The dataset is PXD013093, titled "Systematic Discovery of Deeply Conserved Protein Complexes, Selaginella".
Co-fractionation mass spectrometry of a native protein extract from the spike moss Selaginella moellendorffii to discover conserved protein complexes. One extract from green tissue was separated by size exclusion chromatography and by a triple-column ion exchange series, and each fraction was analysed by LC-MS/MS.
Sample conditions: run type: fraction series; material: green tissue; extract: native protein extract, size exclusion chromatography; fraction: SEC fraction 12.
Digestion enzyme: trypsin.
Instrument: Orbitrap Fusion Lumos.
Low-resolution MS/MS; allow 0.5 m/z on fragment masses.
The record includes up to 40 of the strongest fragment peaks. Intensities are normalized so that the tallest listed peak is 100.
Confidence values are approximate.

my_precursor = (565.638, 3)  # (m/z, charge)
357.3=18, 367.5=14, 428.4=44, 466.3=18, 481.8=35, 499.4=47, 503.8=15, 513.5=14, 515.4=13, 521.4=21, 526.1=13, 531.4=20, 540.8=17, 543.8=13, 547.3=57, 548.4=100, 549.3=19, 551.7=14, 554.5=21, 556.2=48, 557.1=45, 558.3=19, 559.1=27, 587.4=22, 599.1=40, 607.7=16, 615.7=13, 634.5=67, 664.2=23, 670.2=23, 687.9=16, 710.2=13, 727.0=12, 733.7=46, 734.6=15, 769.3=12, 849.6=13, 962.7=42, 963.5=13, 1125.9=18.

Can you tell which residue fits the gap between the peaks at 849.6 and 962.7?
The match is leucine or isoleucine (L/I): gap 113.1, residue mass 113.1.

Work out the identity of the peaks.
357.3 -> y3, 367.5 -> y7^2, 428.4 -> y4, 499.4 -> y5, 587.4 -> b6, 599.1 -> b11^2, 634.5 -> b12^2, 670.2 -> b13^2, 733.7 -> y7, 769.3 -> y14^2, 849.6 -> b8, 962.7 -> b9, 963.5 -> b9 iso1

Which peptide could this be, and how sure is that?
SALSDIFDLYAAAPIK
Estimated confidence: 99%

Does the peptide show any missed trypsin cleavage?
None were missed.